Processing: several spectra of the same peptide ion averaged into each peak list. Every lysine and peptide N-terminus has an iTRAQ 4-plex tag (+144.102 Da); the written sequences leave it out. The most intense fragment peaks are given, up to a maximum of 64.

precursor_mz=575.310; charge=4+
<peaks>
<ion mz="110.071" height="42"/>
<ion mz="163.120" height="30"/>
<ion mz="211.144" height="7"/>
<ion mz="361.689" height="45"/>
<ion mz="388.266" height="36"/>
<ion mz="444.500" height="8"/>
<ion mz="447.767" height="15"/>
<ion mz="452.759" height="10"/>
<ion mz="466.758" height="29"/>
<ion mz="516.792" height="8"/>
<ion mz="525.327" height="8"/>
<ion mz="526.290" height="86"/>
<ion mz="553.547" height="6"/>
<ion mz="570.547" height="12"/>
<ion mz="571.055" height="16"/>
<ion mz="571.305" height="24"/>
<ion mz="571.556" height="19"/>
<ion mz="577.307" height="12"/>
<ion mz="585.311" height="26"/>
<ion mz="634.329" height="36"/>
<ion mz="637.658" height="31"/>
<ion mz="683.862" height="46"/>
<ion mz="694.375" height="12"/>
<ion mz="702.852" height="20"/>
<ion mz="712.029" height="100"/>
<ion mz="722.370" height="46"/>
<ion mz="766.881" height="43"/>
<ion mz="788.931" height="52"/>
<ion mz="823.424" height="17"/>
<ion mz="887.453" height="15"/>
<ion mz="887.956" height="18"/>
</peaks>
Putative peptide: SQPQHPLVNSGDQLQHPK
Match confidence: 0.99
Mods: only the fixed ones; Chemical formula: C94[13C]6H160N30[15N]2O30; Residues whose order the peaks leave open: S1-Q4, P6-L7, S10-D12, P17-K18
Assignments: {"y2": 388.27, "y3": 525.33, "y6++": 447.77, "y9++": 577.31, "y10++": 634.33, "y11++": 683.86, "y13++": 788.93, "y13+++": 526.29, "b4": 585.31, "b5": 722.37, "b5++": 361.69, "b7++": 466.76, "b12++": 702.85, "b13++": 766.88, "b14++": 823.42, "b15++": 887.45, "b16+++": 637.66, "a5": 694.38, "precursor-NH3++++": 571.06, "PL internal": 211.14, "immonium H": 110.07, "precursor-NH3++++ iso1": 571.31, "precursor-NH3++++ iso2": 571.56, "b15++ iso1": 887.96}

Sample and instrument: Sample from Plasmodium falciparum. Fragmented by HCD.